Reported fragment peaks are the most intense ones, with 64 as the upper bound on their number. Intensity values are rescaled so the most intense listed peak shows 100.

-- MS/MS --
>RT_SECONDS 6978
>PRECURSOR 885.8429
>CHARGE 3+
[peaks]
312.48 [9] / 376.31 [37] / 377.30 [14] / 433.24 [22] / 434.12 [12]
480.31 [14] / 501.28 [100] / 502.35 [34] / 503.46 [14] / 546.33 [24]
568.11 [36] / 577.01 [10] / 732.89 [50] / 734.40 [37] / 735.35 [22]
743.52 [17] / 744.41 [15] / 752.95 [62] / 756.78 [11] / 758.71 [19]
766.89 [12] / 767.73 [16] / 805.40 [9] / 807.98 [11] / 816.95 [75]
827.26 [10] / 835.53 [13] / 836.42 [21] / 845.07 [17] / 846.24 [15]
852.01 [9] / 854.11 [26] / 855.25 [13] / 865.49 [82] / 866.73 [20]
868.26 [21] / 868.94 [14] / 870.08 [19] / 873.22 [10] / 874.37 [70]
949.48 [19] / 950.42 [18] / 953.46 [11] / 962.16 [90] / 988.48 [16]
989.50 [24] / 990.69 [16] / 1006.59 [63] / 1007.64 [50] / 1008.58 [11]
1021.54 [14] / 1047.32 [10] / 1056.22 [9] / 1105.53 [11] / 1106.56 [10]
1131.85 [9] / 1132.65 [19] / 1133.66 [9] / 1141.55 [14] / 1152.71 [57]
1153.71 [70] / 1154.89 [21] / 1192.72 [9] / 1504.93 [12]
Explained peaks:
376.31,y1 +K[TMT6plex]
546.33,y2 +K[Acetyl]
734.40,y4 +GM
835.53,y5 +T
949.48,y6 +N
1006.59,y7 +G
1105.53,y8 +V
1192.72,y9 +S
501.28,b3 +[TMT6plex]-TAV
865.49,b7
1152.71,b10 +SSL
732.89,b13++ +PLT
854.11,b16++ +SVG
988.48,y7-H2O
989.50,y7-NH3
743.52,y12-H2O++
1021.54,b9-H2O
766.89,b14-H2O++
845.07,b16-H2O++
502.35,b3 13C
735.35,y4 13C
990.69,y7-NH3 13C
1007.64,y7 13C
Leading candidate: [TMT6plex]-TAVPPGLSSLPLTSVGNTGMK[Acetyl]K[TMT6plex]
Estimated probability: 0.99
Formula: C112[13C]8H205N27[15N]2O35S | Calculated mass: 2654.5083 Da | Precursor error: -0.5 ppm | Measured neutral mass: 2654.507 Da | Residues whose order the peaks leave open: T1-V3, P4-L7, S8-L10, P11-T13, G19-M20

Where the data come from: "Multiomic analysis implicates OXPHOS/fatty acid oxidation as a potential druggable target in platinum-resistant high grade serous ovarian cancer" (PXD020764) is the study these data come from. The sample was prepared from Homo sapiens. Cell lysates digested, acetyl-lysine peptides enriched with an antibody, TMT-10plex labelled with a pooled bridge channel, analysed by LC-MS/MS on an Orbitrap Fusion. Conditions of this sample: material: cells; health: high grade serous ovarian cancer; extract: acetyl-lysine peptide enrichment (acetylome); multiplexed conditions: cell line pairs (platinum-sensitive and resistant), carboplatin 8 h, 24 h or vehicle, plus bridge channel. The protease here was trypsin. MS/MS on Orbitrap Fusion, fragmentation by CID. Fragments were measured at unit resolution, so match them within 0.5 m/z.